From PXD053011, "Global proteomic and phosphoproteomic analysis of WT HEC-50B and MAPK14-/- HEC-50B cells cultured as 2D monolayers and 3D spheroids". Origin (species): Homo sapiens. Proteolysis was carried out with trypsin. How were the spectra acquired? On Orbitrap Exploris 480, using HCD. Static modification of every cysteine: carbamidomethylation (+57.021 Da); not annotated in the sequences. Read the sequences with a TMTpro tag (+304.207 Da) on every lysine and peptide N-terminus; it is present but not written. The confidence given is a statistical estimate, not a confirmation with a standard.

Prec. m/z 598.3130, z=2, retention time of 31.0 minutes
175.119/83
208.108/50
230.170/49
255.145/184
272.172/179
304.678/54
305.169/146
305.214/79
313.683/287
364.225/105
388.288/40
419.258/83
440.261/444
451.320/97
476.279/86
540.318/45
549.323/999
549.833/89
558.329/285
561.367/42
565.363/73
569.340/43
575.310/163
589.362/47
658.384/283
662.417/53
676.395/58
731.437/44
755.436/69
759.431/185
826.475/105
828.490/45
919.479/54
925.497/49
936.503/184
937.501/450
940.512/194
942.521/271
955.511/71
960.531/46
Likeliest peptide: GNLS(+79.97)PAPR (99%)
Chemical formula: C42[13C]7H84N13[15N]2O17P
Monoisotopic mass: 1194.6083 Da
Precursor mass error: +2.6 ppm
Bond coverage: 5 of 7
Protein: Protein PRRC2A (PRRC2A, P48634)
Residues: 1001-1008
Precursor neutral mass: 1194.611 Da
Peptide ends: one end was not made by the enzyme
Fragment assignments: 175.12 -> y_1+, 272.17 -> y_2+, 440.26 -> y_4+, 476.28 -> b_2+, 589.36 -> b_3+, 255.15 -> y_2-NH3+, 658.38 -> b_4-H3PO4+, 755.44 -> b_5-H3PO4+, 826.48 -> b_6-H3PO4+, 561.37 -> a_3+, 549.32 -> parent-H3PO4++, 305.21 -> tag ion